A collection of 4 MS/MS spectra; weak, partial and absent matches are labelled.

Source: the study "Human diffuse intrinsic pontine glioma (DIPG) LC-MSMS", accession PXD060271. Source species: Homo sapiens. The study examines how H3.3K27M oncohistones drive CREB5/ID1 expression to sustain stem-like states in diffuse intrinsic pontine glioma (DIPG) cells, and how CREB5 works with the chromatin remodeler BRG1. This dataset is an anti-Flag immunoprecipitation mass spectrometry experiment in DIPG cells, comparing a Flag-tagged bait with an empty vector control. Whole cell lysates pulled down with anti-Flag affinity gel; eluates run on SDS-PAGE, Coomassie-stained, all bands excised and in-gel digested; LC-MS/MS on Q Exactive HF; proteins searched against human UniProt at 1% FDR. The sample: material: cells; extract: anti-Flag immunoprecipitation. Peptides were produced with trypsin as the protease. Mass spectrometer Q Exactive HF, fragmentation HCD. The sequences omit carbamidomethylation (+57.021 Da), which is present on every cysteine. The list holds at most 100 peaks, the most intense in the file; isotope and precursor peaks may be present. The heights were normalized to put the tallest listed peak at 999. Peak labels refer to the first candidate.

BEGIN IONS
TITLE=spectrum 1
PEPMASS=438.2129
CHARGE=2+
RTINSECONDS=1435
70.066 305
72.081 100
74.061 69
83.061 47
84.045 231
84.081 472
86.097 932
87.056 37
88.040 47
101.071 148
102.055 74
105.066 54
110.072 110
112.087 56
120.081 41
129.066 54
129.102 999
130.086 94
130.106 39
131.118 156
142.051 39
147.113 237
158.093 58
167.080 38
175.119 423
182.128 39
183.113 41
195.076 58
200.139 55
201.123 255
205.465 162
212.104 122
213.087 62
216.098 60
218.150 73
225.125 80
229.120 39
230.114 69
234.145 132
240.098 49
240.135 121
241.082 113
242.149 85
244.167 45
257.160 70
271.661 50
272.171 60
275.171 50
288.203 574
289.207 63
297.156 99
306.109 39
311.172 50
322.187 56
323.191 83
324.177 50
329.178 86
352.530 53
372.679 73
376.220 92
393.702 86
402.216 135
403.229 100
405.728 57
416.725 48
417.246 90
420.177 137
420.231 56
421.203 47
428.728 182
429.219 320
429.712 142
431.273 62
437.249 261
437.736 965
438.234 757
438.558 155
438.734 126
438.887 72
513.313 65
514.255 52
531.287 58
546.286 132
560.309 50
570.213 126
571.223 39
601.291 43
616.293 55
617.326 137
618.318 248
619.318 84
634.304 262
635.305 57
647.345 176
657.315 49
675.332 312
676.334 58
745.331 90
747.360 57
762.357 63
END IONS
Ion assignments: 175.119 = y1; 288.203 = y2; 403.229 = y3; 531.287 = y4; 618.318 = y5; 747.360 = y6; 158.093 = y1-NH3; 601.291 = y5-NH3; 240.098 = b2-H2O; 241.082 = b2-NH3; 570.213 = b5-H2O; 101.071 = a1; 230.114 = a2; 84.045 = imm. E-H2O; 86.097 = imm. L/I; 88.040 = imm. D; 102.055 = imm. E; 112.087 = imm. R-NH3; 289.207 = y2 isotope; 619.318 = y5 isotope
Possible peptides:
  QESQDLR (confidence 0.98)

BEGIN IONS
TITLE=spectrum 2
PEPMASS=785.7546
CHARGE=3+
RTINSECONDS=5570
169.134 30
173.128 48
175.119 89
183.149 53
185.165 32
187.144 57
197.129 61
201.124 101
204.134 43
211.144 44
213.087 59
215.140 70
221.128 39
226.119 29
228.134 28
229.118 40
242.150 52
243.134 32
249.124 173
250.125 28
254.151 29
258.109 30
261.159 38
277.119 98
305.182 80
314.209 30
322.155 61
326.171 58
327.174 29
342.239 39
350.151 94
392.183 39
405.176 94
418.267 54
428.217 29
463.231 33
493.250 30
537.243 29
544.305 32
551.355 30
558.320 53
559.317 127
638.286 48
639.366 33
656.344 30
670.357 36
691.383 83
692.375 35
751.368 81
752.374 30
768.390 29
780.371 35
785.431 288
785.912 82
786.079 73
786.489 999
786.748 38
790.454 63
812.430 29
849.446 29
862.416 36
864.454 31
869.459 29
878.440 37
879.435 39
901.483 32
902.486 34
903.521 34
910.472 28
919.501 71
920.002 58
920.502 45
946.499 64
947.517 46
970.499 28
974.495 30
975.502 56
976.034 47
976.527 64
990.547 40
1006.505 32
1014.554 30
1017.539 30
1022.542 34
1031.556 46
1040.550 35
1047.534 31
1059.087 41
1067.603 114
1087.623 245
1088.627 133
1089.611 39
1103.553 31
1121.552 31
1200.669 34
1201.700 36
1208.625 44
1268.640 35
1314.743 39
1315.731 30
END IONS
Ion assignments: nothing assigned
Possible peptides: none found

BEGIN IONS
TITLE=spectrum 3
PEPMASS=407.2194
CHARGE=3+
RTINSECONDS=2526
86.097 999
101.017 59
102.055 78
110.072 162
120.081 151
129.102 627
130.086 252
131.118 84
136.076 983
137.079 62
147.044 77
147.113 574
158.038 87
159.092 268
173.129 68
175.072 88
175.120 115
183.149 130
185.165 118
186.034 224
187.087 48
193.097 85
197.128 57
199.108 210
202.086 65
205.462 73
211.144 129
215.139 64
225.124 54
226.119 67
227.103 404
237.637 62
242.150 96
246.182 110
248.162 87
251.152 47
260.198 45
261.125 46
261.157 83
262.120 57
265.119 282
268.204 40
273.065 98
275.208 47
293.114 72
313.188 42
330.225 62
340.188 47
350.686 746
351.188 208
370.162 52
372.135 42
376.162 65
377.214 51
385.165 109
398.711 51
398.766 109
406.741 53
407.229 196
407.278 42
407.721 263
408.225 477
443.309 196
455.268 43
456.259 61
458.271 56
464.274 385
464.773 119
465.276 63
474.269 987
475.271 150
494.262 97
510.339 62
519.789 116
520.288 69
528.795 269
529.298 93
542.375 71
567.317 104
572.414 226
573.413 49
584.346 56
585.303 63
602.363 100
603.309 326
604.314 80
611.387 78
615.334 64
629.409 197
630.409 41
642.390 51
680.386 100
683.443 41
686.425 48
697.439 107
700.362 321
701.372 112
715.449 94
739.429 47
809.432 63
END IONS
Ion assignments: nothing assigned
Possible peptides: unassigned

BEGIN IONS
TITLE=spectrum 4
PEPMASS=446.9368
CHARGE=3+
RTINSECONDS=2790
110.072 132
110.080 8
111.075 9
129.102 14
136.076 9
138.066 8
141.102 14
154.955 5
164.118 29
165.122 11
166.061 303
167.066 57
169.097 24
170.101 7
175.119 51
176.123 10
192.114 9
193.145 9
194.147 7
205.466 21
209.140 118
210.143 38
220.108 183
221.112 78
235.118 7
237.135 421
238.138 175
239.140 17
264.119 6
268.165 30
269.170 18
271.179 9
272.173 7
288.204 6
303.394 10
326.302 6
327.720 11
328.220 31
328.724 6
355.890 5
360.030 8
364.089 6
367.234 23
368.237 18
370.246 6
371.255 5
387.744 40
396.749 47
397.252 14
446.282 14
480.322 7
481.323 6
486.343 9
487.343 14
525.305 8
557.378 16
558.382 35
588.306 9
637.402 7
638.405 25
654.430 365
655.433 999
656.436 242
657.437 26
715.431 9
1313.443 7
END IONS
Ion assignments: nothing assigned
Possible peptides: not identified